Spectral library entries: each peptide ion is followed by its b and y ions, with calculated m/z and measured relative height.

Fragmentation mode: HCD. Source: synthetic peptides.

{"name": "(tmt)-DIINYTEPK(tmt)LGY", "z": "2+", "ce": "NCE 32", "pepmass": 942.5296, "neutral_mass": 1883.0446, "mz": [345.197, 458.281, 571.365, 685.408, 709.445, 766.940, 806.497, 823.482, 848.472, 851.993, 935.540, 949.519, 1036.588, 1078.562, 1175.615, 1199.651, 1313.694, 1426.778, 1539.862], "intensity": [38.0, 38.0, 35.0, 33.0, 4.0, 41.0, 100.0, 33.0, 27.0, 17.0, 18.0, 16.0, 27.0, 49.0, 2.0, 19.0, 30.0, 17.0, 8.0], "assignment": ["b1", "b2", "b3", "b4", "y4", "b9^2", "y5", "b10^2", "b5", "b11^2", "y6", "b6", "y7", "b7", "b8", "y8", "y9", "y10", "y11"]}

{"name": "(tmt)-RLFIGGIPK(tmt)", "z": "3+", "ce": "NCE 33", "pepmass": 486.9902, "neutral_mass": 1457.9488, "mz": [193.639, 237.168, 250.181, 323.716, 376.276, 380.258, 408.768, 437.279, 473.328, 493.821, 542.347, 586.413, 643.434, 646.424, 700.456, 873.551, 986.635], "intensity": [2.0, 44.0, 1.0, 5.0, 15.0, 3.0, 5.0, 28.0, 100.0, 33.0, 2.0, 2.0, 3.0, 2.0, 7.0, 14.0, 9.0], "assignment": ["b1^2", "y2^2", "b2^2", "b3^2", "y1", "b4^2", "b5^2", "b6^2", "y2", "b7^2", "b8^2", "y3", "y4", "b3", "y5", "b6", "b7"]}

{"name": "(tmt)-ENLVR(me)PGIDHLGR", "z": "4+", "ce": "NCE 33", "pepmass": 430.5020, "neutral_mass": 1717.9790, "mz": [175.119, 232.140, 241.645, 299.159, 345.224, 359.213, 384.212, 428.266, 432.738, 458.928, 473.256, 482.283, 505.303, 517.796, 561.845, 567.331, 586.340, 597.310, 619.359, 623.873, 680.894, 685.408, 687.888, 767.416, 864.469], "intensity": [8.0, 30.0, 17.0, 4.0, 46.0, 4.0, 2.0, 6.0, 6.0, 6.0, 11.0, 12.0, 17.0, 1.0, 7.0, 4.0, 8.0, 4.0, 100.0, 1.0, 6.0, 4.0, 7.0, 1.0, 2.0], "assignment": ["y1", "y2", "y4^2", "y5^2", "y3", "b1", "y7^2", "b5^2", "y8^2", "b10^3", "b2", "y4", "b7^2", "y9^2", "b8^2", "y10^2", "b3", "y5", "b9^2", "y11^2", "y12^2", "b4", "b10^2", "y7", "y8"]}

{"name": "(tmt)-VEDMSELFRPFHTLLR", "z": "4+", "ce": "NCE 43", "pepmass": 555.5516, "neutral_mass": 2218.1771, "mz": [175.119, 288.203, 320.200, 329.239, 401.287, 442.261, 458.281, 502.335, 520.312, 573.308, 593.846, 639.394, 650.388, 668.842, 704.349, 714.909, 717.368, 758.425, 786.462, 790.903, 791.381, 883.515, 920.423], "intensity": [26.0, 5.0, 3.0, 17.0, 8.0, 4.0, 23.0, 20.0, 3.0, 100.0, 11.0, 4.0, 15.0, 3.0, 15.0, 10.0, 2.0, 13.0, 2.0, 3.0, 9.0, 19.0, 6.0], "assignment": ["y1", "y2", "y5^2", "b1", "y3", "y7^2", "b2", "y4", "y8^2", "b3", "y9^2", "y5", "y10^2", "b9^2", "b4", "y11^2", "b10^2", "y12^2", "y6", "b11^2", "b5", "y7", "b6"]}